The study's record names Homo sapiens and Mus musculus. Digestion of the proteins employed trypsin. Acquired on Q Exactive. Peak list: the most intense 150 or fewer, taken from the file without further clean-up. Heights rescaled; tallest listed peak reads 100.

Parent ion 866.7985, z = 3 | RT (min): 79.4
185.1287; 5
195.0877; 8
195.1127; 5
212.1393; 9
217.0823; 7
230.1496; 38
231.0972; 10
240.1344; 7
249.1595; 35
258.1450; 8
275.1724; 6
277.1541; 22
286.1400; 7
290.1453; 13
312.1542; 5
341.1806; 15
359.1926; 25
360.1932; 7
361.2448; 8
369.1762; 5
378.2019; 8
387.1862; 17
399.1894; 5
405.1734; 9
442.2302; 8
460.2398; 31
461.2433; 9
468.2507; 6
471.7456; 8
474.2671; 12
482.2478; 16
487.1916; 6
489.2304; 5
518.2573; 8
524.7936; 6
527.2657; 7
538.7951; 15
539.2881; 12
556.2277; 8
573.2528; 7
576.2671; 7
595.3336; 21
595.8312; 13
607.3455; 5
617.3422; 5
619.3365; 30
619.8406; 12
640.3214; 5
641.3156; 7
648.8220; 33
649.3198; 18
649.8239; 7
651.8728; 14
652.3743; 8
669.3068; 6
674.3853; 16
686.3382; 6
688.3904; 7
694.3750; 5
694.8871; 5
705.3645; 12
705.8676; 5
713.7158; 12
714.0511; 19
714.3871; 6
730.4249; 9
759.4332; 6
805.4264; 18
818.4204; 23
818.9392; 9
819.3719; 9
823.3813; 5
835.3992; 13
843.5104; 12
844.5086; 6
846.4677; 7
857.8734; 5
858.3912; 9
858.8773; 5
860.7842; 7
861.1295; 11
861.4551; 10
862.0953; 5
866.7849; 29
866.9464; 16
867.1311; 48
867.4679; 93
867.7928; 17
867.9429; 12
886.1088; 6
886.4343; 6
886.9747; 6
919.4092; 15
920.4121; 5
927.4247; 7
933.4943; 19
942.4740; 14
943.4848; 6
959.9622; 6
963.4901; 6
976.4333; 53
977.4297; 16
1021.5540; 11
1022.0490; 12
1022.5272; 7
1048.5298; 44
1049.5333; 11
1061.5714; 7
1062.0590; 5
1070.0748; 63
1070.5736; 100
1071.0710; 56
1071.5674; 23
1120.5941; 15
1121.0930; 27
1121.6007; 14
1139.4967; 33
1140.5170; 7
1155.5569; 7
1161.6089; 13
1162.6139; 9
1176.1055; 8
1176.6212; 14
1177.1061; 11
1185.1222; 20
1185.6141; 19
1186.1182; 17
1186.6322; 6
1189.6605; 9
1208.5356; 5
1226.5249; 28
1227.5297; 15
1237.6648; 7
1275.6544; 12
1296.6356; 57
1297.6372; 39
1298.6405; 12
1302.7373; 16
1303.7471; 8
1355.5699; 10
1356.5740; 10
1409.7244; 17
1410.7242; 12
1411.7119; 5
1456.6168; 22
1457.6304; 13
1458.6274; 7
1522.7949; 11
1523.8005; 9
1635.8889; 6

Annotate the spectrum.
275.1724: y2 +QK
474.2671: y4 +AQ
674.3853: y6 +SL
805.4264: y7 +M
942.4740: y8 +H
471.7456: y8(2+)
1296.6356: y11 +PEQ
648.8220: y11(2+)
1409.7244: y12 +L
705.3645: y12(2+)
1522.7949: y13 +I
1635.8889: y14 +L
886.9747: y15(2+) +H
1021.5540: y18(2+) +PTA
1070.0748: y19(2+) +P
1120.5941: y20(2+) +T
1185.1222: y21(2+) +E
230.1496: b2 +TK
359.1926: b3 +E
460.2398: b4 +T
378.2019: b7(2+) +PPT
963.4901: b9 +AH
482.2478: b9(2+)
538.7951: b10(2+) +L
1189.6605: b11 +I
595.3336: b11(2+)
1302.7373: b12 +L
651.8728: b12(2+)
258.1450: y2-NH3
527.2657: y9-NH3(2+)
1061.5714: y19-NH3(2+)
1176.1055: y21-H2O(2+)
1176.6212: y21-NH3(2+)
212.1393: b2-H2O
341.1806: b3-H2O
442.2302: b4-H2O
539.2881: b5-H2O
860.7842: parent-H2O(3+)
861.1295: parent-NH3(3+)
185.1287: internal-LA
195.1127: internal-PP
231.0972: internal-ET
617.3422: internal-PPTAHL
360.1932: b3 isotope
461.2433: b4 isotope
595.8312: b11(2+) isotope
649.3198: y11(2+) isotope
649.8239: y11(2+) 2nd isotope
652.3743: b12(2+) isotope
705.8676: y12(2+) isotope
943.4848: y8 isotope
1022.0490: y18(2+) isotope
1070.5736: y19(2+) isotope
1071.0710: y19(2+) 2nd isotope
1071.5674: y19(2+) 3rd isotope
1121.0930: y20(2+) isotope
1121.6007: y20(2+) 2nd isotope
1185.6141: y21(2+) isotope
1186.1182: y21(2+) 2nd isotope
1297.6372: y11 isotope
1298.6405: y11 2nd isotope
1303.7471: b12 isotope
1410.7242: y12 isotope
1523.8005: y13 isotope

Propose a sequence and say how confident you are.
TKETPPTAHLILPEQHMSLAQQK - firm, 99%